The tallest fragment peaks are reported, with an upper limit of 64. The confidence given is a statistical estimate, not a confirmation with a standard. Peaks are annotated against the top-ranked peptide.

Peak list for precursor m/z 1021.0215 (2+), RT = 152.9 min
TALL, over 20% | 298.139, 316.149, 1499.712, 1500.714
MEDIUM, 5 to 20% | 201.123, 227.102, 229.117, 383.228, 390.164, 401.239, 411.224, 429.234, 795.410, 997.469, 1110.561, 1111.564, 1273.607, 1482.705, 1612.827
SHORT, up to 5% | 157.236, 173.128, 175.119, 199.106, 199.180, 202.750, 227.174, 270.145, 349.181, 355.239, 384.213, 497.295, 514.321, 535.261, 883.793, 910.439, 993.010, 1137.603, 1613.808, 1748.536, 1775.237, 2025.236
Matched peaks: 175.119: y1, 199.106: internal-PE-CO, 199.180: internal-LL-CO, 201.123: a2, 227.102: internal-PE, 227.174: internal-LL, 229.117: b2, 298.139: b3-H2O, 316.149: b3, 349.181: y3, 390.164: internal-PEY, 401.239: a4, 411.224: b4-H2O, 429.234: b4, 535.261: y4, 795.410: y6, 910.439: y7, 997.469: y8, 1110.561: y9, 1273.607: y10, 1499.712: y12, 1500.714: y12 iso1
Best match: IDSLLPEYISDFIWSSR [very high, 99%]
Elemental formula: C95H141N21O29 | Monoisotopic mass: 2040.0204 Da | Explained intensity: 85% | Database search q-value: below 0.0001 | Precursor neutral mass: 2040.028 Da | Residues whose order the peaks leave open: I1-D2, P6-E7, F12-I13

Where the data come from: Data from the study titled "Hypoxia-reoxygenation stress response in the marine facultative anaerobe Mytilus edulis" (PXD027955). The biological material was derived from Mytilus edulis. Sample details: material: digestive gland mitochondria; extract: phosphoprotein enrichment; treatment: hypoxia-reoxygenation (10 min anoxia, 15 min reoxygenation). Protease used: trypsin. Instrument used: Q Exactive.